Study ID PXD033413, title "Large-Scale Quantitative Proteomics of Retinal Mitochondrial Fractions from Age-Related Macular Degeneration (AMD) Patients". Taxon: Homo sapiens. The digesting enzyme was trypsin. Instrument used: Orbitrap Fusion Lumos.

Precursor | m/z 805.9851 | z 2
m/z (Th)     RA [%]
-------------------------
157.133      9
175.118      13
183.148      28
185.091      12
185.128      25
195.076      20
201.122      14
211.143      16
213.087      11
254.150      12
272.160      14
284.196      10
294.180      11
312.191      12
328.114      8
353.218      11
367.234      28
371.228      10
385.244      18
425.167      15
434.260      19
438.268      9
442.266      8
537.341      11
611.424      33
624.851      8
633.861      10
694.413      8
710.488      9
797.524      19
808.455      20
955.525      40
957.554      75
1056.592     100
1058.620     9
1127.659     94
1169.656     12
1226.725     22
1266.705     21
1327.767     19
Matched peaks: {"175.118": "y1", "611.424": "y5", "710.488": "y6", "797.524": "y7", "957.554": "y8", "1127.659": "y10", "1226.725": "y11", "1327.767": "y12", "185.128": "b2", "284.196": "b3", "385.244": "b4", "367.234": "b4-H2O", "537.341": "b6-H2O", "157.133": "a2", "183.148": "int PL-CO", "201.122": "int VT", "211.143": "int PL", "254.150": "int AVT-H2O", "272.160": "int AVT", "371.228": "int AVTV"}
Top candidate: IAVTVAVC[Carbamidomethyl]SVPLLLR, confident, 99%
Matched intensity: 57%
Bond coverage: 9 of 14
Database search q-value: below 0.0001
Species: Homo sapiens
Precursor neutral mass: 1609.956 Da
Order not shown by the fragments: I1-A2, A6-V7, P11-L14
Probable second peptide in the scan: ETDPLTFNFISSLK (2+), giving y4 434.260, y6 694.413, y7 808.455, y8 955.525, y10 1169.656, y11 1266.705